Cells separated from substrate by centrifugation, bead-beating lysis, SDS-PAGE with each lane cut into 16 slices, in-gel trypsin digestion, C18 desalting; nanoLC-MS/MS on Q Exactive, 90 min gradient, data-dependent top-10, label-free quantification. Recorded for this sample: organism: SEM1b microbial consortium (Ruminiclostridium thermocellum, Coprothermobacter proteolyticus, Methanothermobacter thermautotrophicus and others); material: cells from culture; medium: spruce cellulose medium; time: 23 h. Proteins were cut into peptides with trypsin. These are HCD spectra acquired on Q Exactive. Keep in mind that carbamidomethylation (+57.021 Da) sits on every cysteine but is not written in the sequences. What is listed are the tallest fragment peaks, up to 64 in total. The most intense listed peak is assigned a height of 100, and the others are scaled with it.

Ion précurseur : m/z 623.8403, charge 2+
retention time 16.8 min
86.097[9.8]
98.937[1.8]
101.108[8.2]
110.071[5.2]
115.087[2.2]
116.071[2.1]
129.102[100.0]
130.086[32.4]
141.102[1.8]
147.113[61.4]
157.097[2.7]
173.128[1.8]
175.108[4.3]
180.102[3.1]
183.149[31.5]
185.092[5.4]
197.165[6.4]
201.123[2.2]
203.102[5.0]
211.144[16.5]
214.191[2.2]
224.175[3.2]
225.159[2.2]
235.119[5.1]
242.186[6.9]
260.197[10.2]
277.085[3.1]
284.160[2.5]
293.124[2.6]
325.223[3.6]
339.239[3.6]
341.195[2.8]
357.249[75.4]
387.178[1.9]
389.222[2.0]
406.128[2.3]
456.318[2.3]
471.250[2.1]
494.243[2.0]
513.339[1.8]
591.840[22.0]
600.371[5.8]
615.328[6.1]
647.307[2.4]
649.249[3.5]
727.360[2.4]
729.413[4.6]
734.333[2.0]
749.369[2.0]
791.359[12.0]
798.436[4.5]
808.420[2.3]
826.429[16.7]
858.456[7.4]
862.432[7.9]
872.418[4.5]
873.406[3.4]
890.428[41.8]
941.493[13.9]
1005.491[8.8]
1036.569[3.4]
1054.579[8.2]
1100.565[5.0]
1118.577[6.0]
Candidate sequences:
- KLM[+15.9949]EESGVPIK: almost certain, 99%
PTMs: oxidation on M3
Theoretical neutral mass: 1245.6639 Da
Mass error: +1.7 ppm
Explained intensity: 89%
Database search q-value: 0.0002
Protein: Pyruvate carboxyltransferase (Cthe_3157, A3DK73)
Protein positions: 211-221
Observed mass: 1245.666 Da
Residues the ladder does not order: none
Interpreted peaks:
ion	m/z
y1	147.113
y2	260.197
y3	357.249
y4	456.318
y5	513.339
y6	600.371
y7	729.413
y8	858.456
y9	1005.491
y10	1118.577
b2	242.186
b3	389.222
b5	647.307
b6	734.333
b7	791.359
b8	890.428
b9^2	494.243
b10	1100.565
y1-H2O	129.102
y1-NH3	130.086
y3-H2O	339.239
y9-CH4SO	941.493
y10-CH4SO	1054.579
b2-H2O	224.175
b2-NH3	225.159
b3-CH4SO	325.223
b7-CH4SO	727.360
b7-H2O^2	387.178
b8-CH4SO	826.429
b8-H2O	872.418
b8-NH3	873.406
b10-CH4SO	1036.569
a1	101.108
a2	214.191
a8	862.432
precursor-CH4SO^2	591.840
precursor-NH3^2	615.328
internal GV	157.097
internal PI-CO	183.149
internal PI	211.144
internal M[+15.9949]E	277.085
internal M[+15.9949]EE	406.128
imm. L/I	86.097